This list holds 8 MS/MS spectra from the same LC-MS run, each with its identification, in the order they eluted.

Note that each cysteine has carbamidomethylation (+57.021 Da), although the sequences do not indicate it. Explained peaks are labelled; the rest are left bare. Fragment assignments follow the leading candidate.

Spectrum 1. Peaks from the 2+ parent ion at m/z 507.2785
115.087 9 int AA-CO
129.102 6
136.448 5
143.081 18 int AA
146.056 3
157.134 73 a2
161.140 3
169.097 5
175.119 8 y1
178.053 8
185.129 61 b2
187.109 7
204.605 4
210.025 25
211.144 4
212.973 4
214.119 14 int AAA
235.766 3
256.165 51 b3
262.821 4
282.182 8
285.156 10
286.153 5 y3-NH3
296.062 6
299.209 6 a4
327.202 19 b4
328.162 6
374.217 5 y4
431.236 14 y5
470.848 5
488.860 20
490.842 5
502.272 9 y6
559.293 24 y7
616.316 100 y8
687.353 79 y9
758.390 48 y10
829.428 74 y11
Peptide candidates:
  AIAAAGGAGAGAR: confident, 99%
Molecular formula: C41H72N16O14 | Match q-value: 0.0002

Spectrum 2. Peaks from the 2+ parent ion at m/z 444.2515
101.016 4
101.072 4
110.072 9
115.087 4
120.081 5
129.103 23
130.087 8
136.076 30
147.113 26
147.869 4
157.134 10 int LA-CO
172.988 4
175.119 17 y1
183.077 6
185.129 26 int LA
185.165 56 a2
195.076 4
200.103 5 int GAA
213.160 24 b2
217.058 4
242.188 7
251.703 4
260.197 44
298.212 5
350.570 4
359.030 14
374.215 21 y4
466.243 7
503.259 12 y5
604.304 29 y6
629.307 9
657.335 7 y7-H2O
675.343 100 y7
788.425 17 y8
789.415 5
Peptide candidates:
  VLATEGAAR: confident, 99%
Molecular formula: C37H66N12O13 | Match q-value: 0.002

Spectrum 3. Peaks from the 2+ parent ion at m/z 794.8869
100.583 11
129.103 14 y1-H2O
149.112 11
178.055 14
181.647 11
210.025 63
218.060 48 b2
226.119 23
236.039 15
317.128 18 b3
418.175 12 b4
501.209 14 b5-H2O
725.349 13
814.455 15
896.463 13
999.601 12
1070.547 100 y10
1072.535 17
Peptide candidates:
  GCVTTPEEGLQAAQK: probable, 90%
Molecular formula: C65H109N19O25S | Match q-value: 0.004

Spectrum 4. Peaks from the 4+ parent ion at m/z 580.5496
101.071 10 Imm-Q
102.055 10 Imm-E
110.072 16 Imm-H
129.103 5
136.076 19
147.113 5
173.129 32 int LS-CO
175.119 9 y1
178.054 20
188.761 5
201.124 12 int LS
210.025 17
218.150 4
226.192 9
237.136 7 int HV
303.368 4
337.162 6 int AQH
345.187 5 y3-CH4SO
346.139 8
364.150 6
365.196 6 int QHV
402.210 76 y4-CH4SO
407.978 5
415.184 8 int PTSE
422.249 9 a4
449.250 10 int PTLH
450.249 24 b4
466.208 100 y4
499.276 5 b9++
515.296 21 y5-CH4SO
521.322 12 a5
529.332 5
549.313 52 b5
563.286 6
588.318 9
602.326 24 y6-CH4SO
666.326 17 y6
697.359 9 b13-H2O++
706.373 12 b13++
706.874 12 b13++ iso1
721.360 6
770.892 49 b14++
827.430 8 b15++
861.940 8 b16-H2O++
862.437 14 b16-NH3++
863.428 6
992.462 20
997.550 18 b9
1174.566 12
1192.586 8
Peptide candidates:
  LAQHVPTLHPTSEELSIGSM[Oxidation]R: probable, 90%
Molecular formula: C99H163N29O33S | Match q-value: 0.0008

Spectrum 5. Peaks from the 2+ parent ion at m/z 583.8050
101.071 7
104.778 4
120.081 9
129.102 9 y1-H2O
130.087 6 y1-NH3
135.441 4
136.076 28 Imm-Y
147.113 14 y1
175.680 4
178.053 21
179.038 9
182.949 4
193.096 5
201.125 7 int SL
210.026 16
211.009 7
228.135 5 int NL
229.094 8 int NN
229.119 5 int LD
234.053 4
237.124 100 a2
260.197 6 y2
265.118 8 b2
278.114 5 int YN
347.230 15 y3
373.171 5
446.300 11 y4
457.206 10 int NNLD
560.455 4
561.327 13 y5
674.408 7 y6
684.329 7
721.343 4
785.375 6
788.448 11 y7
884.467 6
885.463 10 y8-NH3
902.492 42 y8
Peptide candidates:
  TYNNLDVSLK: confident, 99%
Molecular formula: C51H83N13O18 | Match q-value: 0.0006

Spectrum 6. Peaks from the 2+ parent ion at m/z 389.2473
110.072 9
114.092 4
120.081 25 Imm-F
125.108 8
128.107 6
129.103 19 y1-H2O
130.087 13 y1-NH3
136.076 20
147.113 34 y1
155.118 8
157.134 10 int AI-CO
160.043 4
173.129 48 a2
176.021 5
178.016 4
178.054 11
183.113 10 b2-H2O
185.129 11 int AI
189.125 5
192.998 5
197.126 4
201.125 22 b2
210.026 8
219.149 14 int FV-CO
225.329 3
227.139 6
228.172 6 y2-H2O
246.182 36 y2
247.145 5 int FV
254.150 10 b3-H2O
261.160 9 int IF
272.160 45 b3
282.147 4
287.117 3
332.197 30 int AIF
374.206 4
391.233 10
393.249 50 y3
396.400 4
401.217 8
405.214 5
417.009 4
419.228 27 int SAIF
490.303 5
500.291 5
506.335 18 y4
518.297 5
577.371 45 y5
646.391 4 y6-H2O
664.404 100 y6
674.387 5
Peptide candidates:
  LSAIFVK: confident, 99%
Molecular formula: C38H64N8O9 | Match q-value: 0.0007

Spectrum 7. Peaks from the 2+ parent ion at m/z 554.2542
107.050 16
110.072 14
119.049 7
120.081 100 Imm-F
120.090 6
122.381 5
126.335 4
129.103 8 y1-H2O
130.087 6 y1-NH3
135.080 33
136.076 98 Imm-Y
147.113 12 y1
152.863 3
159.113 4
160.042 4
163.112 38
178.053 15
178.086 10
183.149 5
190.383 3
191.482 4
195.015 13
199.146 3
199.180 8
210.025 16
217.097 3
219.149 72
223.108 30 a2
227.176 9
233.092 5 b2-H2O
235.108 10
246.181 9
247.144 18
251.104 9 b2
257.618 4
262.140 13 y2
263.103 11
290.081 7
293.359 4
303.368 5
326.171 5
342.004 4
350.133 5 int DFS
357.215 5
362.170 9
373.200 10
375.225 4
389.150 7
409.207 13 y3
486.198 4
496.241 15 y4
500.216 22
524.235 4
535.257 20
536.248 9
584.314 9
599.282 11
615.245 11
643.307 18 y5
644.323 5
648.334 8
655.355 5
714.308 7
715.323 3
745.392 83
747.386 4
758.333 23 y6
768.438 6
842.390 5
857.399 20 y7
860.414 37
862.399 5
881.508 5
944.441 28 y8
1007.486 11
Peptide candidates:
  YSVDFSFDK: confident, 99%
Molecular formula: C52H70N10O17 | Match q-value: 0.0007
Further peaks fit a co-eluting peptide: VFDPLCEVK (2+), giving y2 246.18, b2 247.14, b3 362.17, y3 375.23, y4 535.26, y5 648.33, y6 745.39, y7 860.41, y8 1007.49

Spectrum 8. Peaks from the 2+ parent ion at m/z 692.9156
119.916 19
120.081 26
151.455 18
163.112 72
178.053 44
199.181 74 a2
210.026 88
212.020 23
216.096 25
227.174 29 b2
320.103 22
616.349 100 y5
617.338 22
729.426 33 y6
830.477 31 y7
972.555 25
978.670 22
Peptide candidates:
  LITNLTLPQMIK: probable, 90%
Molecular formula: C63H113N15O17S | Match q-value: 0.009

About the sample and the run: The sample was digested using trypsin. Peptides were fragmented with HCD and the spectra were recorded on Q Exactive.